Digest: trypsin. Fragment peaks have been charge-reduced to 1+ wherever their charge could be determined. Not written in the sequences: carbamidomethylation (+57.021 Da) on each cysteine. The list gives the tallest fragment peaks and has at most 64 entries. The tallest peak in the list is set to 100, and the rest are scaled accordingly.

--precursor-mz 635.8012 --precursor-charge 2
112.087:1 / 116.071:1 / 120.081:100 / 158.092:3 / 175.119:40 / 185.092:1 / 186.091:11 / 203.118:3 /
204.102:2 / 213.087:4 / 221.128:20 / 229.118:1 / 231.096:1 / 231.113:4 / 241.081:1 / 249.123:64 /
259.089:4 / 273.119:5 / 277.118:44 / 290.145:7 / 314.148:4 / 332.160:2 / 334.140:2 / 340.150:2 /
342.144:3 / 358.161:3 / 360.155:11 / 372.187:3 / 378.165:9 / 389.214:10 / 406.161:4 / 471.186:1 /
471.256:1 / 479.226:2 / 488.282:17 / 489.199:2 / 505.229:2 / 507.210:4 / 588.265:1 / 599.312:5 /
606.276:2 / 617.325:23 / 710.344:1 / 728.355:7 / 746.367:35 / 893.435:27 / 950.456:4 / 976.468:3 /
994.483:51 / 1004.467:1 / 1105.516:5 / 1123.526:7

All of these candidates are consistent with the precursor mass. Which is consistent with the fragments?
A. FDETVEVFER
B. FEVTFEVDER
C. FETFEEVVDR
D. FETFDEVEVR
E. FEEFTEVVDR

Candidate C. b and y ions matched in the spectrum: 2 for A, 4 for B, 11 for C, 7 for D and 9 for E.

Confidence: firm
Ions assigned: 112.09 (immonium R-17); 120.08 (immonium F); 158.09 (y(1)-17); 175.12 (y(1)); 213.09 (int(ET-18)); 229.12 (int(EV)); 231.10 (int(ET)); 249.12 (a(2)); 273.12 (y(2)-17); 277.12 (b(2)); 290.15 (y(2)); 340.15 (int(EEV-18)); 358.16 (int(EEV)); 360.16 (b(3)-18); 372.19 (y(3)-17); 378.17 (b(3)); 389.21 (y(3)); 406.16 (int(FEE)); 471.26 (y(4)-17); 488.28 (y(4)); 505.23 (int(FEEV)); 507.21 (int(ETFE)); 599.31 (y(5)-18); 617.33 (y(5)); 728.36 (y(6)-18); 746.37 (y(6)); 893.44 (y(7)); 976.47 (y(8)-18); 994.48 (y(8)); 1105.52 (y(9)-18); 1123.53 (y(9))